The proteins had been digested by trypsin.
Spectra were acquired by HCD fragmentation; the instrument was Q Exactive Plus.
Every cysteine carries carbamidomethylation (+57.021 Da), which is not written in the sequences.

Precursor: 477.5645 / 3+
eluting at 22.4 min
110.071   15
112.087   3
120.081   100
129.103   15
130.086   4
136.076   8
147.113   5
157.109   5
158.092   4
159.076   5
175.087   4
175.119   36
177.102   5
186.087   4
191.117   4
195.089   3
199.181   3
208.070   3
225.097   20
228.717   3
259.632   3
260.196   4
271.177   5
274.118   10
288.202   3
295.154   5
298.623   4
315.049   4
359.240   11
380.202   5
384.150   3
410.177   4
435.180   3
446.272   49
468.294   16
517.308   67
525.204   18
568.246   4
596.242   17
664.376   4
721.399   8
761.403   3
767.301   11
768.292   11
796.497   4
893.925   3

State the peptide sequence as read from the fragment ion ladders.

The precursor at m/z 477.5645, charge 3+, has a neutral mass of 1429.672 Da.

y series, read from the C-terminus, beginning at water plus a proton (19.018):
y1 175.119: +156.101 = R
y2 288.202: +113.083 = L/I
y3 359.240: +71.038 = A
y4 446.272: +87.032 = S
y5 517.308: +71.036 = A
y6 664.376: +147.068 = F
y7 721.399: +57.023 = G
Delta (MH+ - last y): 709.28 = a stretch of undetermined residues

b series, read from the N-terminus, beginning at a proton (1.007):
b2 225.097: +224.090 = a gap that fits H + S (order open)
b? 410.177: +185.080 = a gap that fits A + N, or G + Q (order open)
b? 525.204: +115.027 = D
b? 596.242: +71.038 = A
b? 767.301: +171.059 = a gap that fits G + N (order open)

Given the precursor mass, the b ion at 596.242 and the y ion at 721.399 break bonds that are 114.05 apart: N

These steps get as far as [224.090 Da][185.080 Da]DANGFASALR, leaving the gaps open. L = Leu or Ile.

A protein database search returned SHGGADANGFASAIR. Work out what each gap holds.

SH accounts for the 224.090 gap (calc. 224.091).
GGA accounts for the 185.080 gap (calc. 185.080).
Its calculated mass is 1429.670 Da, and the precursor gives 1429.672.

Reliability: very strong
Explained peaks:
imm F	120.08
y5	517.31
y4	446.27
y1	175.12
b2	225.10
b6	525.20
b7	596.24
imm H	110.07
y3	359.24
b9	767.30
y7	721.40
y2-NH3	271.18
int. AS	159.08
y1-H2O	157.11
b7++	298.62
y6	664.38
b5	410.18
int. AN	186.09
y1-NH3	158.09
a7	568.25
imm R-NH3	112.09
int. HG	195.09
y2	288.20